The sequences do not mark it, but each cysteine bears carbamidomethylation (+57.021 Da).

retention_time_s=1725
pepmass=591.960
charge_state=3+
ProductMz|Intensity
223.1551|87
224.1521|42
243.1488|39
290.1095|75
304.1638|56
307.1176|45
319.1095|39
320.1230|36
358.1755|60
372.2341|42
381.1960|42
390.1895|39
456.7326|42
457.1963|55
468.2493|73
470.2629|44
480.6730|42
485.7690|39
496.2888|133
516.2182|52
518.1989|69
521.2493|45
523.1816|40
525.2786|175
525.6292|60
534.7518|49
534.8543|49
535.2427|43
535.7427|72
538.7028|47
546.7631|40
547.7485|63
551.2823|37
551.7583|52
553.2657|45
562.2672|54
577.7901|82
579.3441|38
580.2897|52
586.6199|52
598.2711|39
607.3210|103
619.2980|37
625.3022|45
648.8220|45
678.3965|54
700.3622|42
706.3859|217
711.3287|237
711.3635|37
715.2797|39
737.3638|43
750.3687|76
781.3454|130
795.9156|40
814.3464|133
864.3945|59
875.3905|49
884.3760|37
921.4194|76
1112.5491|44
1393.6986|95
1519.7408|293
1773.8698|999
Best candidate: HIEVQVFGDSHGNVVH
ID confidence: 0.99
Competing matches: none
Modifications: none | Elemental formula: C78H116N24O24 | Calculated monoisotopic mass: 1772.8594 Da | Share of listed intensity explained: 46% | Cleavages seen: 8 of 15 | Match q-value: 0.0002 | Measured neutral mass: 1772.858 Da | Order not shown by the fragments: H1-Q5, D9-S10, N13-V14, V15-H16
Explained peaks: a2 223.16; b5^2 304.16; internal-FGD 320.12; y4 468.25; internal-IEVQ 470.26; y5 525.28; y10^2 534.75; b5 607.32; b11^2 625.30; a6 678.40; b6 706.39; y8 864.39; y9 921.42; b10 1112.55; b14 1519.74; precursor 1773.87

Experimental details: Derived from Caulobacter vibrioides NA1000. Sample conditions: strain: NA1000; medium: PYE. Protease: trypsin. These spectra were measured on timsTOF Pro.